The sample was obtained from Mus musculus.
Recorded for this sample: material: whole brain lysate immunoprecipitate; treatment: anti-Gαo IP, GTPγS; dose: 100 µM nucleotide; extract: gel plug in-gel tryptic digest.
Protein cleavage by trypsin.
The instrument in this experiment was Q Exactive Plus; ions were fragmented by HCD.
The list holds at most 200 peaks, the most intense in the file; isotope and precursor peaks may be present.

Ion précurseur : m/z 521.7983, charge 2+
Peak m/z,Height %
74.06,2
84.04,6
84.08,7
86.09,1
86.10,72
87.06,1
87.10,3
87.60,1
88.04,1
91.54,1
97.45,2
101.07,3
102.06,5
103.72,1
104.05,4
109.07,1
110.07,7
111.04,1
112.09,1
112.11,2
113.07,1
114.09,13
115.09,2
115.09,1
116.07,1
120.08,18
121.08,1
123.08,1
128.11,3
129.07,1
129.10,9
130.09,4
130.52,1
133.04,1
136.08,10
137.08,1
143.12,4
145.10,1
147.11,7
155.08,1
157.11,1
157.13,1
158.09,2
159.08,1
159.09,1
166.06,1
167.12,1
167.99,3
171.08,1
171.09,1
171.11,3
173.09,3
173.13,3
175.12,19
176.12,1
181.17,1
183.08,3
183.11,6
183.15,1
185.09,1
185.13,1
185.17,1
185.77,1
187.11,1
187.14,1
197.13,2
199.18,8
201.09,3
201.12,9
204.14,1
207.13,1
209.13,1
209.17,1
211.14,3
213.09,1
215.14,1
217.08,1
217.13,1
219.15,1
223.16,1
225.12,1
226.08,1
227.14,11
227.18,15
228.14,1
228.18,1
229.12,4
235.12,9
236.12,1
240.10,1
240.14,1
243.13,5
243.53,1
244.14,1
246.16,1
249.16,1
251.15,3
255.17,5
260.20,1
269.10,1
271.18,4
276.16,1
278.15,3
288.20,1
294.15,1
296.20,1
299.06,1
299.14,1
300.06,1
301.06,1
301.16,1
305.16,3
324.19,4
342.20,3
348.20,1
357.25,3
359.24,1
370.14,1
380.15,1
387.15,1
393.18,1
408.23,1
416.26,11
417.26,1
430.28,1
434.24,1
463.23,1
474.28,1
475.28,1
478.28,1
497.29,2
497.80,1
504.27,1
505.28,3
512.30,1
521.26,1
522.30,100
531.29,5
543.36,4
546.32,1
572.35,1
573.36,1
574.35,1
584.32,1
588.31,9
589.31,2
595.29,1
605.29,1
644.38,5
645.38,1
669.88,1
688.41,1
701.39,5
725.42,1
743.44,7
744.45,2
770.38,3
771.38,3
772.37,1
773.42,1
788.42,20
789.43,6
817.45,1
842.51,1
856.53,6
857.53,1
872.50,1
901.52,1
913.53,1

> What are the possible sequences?
(ac)-VLSIGDGIAR [85%]

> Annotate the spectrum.
86.10 immonium L/I, 87.10 immonium L/I iso1, 88.04 immonium D, 112.09 immonium R-NH3, 114.09 a1, 115.09 a1 iso1, 143.12 internal-IG-CO, 157.11 y1-H2O, 157.13 internal-IA-CO, 158.09 y1-NH3, 171.11 internal-IG, 173.13 internal-LS-CO, 175.12 y1, 176.12 y1 iso1, 183.11 internal-LS-H2O, 185.13 internal-IA, 201.12 internal-LS, 227.18 a2, 228.18 a2 iso1, 246.16 y2, 255.17 b2, 324.19 b3-H2O, 342.20 b3, 359.24 y3, 416.26 y4, 417.26 y4 iso1, 512.30 b5, 531.29 y5, 588.31 y6, 701.39 y7, 788.42 y8, 789.43 y8 iso1, 901.52 y9

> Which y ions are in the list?
y1, y2, y3, y4, y5, y6, y7, y8 and y9.